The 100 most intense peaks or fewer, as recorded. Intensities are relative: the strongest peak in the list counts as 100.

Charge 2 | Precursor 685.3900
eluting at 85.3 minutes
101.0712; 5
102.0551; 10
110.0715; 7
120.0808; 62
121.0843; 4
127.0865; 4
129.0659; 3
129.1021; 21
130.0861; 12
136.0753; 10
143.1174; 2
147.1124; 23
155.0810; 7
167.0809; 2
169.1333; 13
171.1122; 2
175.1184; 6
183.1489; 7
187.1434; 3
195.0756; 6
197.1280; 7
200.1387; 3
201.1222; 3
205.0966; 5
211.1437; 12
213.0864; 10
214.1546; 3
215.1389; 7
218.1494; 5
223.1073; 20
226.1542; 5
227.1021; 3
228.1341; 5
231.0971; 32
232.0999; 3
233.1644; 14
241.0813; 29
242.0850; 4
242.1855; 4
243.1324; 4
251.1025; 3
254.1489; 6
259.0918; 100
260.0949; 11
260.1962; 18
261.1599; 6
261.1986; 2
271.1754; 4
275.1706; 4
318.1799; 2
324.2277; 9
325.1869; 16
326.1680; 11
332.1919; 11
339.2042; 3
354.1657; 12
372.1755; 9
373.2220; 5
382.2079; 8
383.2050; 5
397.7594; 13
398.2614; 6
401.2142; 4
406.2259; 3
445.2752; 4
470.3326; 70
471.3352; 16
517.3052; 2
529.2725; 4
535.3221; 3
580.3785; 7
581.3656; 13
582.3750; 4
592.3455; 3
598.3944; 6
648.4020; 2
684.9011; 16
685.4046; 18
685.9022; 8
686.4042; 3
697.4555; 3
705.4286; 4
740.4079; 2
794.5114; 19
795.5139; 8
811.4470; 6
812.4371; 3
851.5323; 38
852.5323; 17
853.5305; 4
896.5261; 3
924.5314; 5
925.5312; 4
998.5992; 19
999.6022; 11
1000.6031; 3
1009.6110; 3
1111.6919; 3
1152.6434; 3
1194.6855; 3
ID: EEIFGPVQPILK 0.99
Mods: none | Mass error: +0.1 ppm | Share of listed intensity explained: 76% | Cleavages seen: 9 of 11 | Observed mass: 1368.765 Da
Fragment annotation: y1 +K (147.1124), y2 +L (260.1962), y4 +PI (470.3326), y5 +Q (598.3944), y6 +V (697.4555), y7 +P (794.5114), y7(2+) (397.7594), y8 +G (851.5323), y9 +F (998.5992), y10 +I (1111.6919), b2 +EE (259.0918), b3 +I (372.1755), y1-18 (129.1021), y1-17 (130.0861), y2-18 (242.1855), y5-17 (581.3656), b2-18 (241.0813), b3-18 (354.1657), a1 (102.0551), a2 (231.0971), int(GP-28) (127.0865), int(GP) (155.0810), int(PV-28) (169.1333), int(PI-28) (183.1489), int(PV) (197.1280), int(VQ-28) (200.1387), int(FG) (205.0966), int(PI) (211.1437), int(EI-28) (215.1389), int(VQ) (228.1341), int(IF-28) (233.1644), int(EI) (243.1324), int(GPV) (254.1489), int(IF) (261.1599), int(IFG) (318.1799), int(PIL) (324.2277), int(PVQ) (325.1869), int(QPI) (339.2042), int(GPVQ) (382.2079), int(FGPV) (401.2142), int(PVQPI) (535.3221), int(PVQPIL) (648.4020), imm. Q (101.0712), imm. F (120.0808), imm. F iso1 (121.0843), a2 iso1 (232.0999), b2-18 iso1 (242.0850), b2 iso1 (260.0949), y2 iso1 (261.1986), y7(2+) iso1 (398.2614), y4 iso1 (471.3352), y7 iso1 (795.5139), y8 iso1 (852.5323), y8 iso2 (853.5305), y9 iso1 (999.6022), y9 iso2 (1000.6031)

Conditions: Species: Homo sapiens. Digest: trypsin. These are HCD spectra acquired on Q Exactive.